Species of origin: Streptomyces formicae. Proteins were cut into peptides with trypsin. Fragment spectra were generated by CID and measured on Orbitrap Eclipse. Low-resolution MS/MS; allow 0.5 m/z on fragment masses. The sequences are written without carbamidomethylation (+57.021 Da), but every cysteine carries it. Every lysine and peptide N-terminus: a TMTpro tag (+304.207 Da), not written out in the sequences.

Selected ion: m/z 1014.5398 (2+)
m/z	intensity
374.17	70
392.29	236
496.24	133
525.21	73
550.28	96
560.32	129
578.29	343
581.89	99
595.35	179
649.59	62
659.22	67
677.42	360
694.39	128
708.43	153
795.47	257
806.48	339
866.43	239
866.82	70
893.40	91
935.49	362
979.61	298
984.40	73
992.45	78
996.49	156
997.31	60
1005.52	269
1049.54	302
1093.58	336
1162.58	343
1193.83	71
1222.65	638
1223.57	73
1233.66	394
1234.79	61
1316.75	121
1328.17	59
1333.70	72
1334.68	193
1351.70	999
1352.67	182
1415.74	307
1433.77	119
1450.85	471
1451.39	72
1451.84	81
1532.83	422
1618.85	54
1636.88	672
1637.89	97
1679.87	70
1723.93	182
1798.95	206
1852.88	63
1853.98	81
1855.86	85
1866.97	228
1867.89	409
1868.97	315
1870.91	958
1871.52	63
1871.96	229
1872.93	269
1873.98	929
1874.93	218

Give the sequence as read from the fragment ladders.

The neutral mass calculated from the precursor m/z 1014.5398 and charge 2+ is 2027.065 Da.

y ions: C-terminus first, starting mass water plus a proton (19.018):
y 496.24: +477.22 = a stretch that the mass alone does not identify
y 595.35: +99.11 = V
y 694.39: +99.04 = V
y 795.47: +101.08 = T
y 866.43: +70.96 = A
y 979.61: +113.18 = L/I
y 1093.58: +113.97 = N
y 1222.65: +129.07 = E
y 1351.70: +129.05 = E
y 1450.85: +99.15 = V
y 1636.88: +186.03 = W
Intact peptide (MH+) less the final y ion: 391.19 = S with the terminal +304.21

For the b series, read from the N-terminus and start from a proton (1.007):
b1 392.29: +391.28 = S with the terminal +304.21
b2 578.29: +186.00 = W
b3 677.42: +99.13 = V
b4 806.48: +129.06 = E
b5 935.49: +129.01 = E
b6 1049.54: +114.05 = N
b7 1162.58: +113.04 = L/I
b8 1233.66: +71.08 = A
b9 1334.68: +101.02 = T
b10 1433.77: +99.09 = V
b11 1532.83: +99.06 = V
b12 1679.87: +147.04 = F
b14 1853.98: +174.11 = maybe S + S
Mass difference, last b ion to MH+ minus H2O: 156.08 = R

The steps fix SWVEENLATVVF[174.11 Da]R, where a mass stands for residues that they leave open. Mass does not tell L from I, so L stands for either.

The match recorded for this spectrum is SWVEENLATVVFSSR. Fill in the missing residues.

SS weighs 174.064, for the gap of 174.11.
Whole peptide: calculated 2027.065 Da, measured 2027.065.

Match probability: 0.99
Marked peaks: y(4) 496.24, y(5) 595.35, y(6) 694.39, y(7) 795.47, y(8) 866.43, y(9) 979.61, y(10) 1093.58, y(11) 1222.65, y(12) 1351.70, y(13) 1450.85, y(14) 1636.88, b(1) 392.29, b(2) 578.29, b(3) 677.42, b(4) 806.48, b(5) 935.49, b(6) 1049.54, b(7) 1162.58, b(8) 1233.66, b(9) 1334.68, b(10) 1433.77, b(11) 1532.83, b(12) 1679.87, b(14) 1853.98, y(12)-H2O 1333.70, y(14)-H2O 1618.85, b(2)-H2O 560.32, b(9)-H2O 1316.75, b(10)-H2O 1415.74, a(2) 550.28, a(3) 649.59, precursor-H2O++ 1005.52, y(11) M+1 1223.57, b(8) M+1 1234.79, y(12) M+1 1352.67, y(14) M+1 1637.89